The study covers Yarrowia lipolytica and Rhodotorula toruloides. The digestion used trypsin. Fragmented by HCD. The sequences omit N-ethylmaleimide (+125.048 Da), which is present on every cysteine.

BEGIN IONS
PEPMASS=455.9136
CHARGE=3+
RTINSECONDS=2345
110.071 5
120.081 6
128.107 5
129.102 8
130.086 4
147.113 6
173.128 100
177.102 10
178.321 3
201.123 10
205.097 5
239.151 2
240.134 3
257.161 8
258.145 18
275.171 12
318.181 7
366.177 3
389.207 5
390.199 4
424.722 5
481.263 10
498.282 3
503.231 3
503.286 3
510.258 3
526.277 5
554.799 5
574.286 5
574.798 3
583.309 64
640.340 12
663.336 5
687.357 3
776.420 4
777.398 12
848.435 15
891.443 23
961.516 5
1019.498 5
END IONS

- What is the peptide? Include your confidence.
  SIGFIAHHLDQK [99%]

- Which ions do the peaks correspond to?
  a2 (173.128); y10 2+ (583.309); b3 (258.145); y7 (848.435); y6 (777.398); y5 (640.340); y2 (275.171); internal-GF-CO (177.102); b2 (201.123); y8 2+ (481.263); y1-H2O (129.102); y2-H2O (257.161); internal-IGF (318.181); Imm-F (120.081); y1 (147.113); y9 2+ (554.799); y7 2+ (424.722); y6 2+ (389.207); y8 (961.516); internal-GF (205.097); Imm-H (110.071); y3 (390.199); y1-NH3 (130.086); b3-H2O (240.134); y10-NH3 2+ (574.798); y4 (503.286); internal-HLD (366.177)

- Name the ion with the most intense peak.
  Identity of m/z 173.128: a2 - the first 2 residues (SI), charge 1+, minus CO.

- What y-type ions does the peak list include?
  y1, y2, y3, y4, y5, y6, y7, y8, y9 and y10.

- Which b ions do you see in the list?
  b2 and b3.

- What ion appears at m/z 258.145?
  The signal at m/z 258.145 is annotated b3: the first 3 residues (SIG), charge 1+.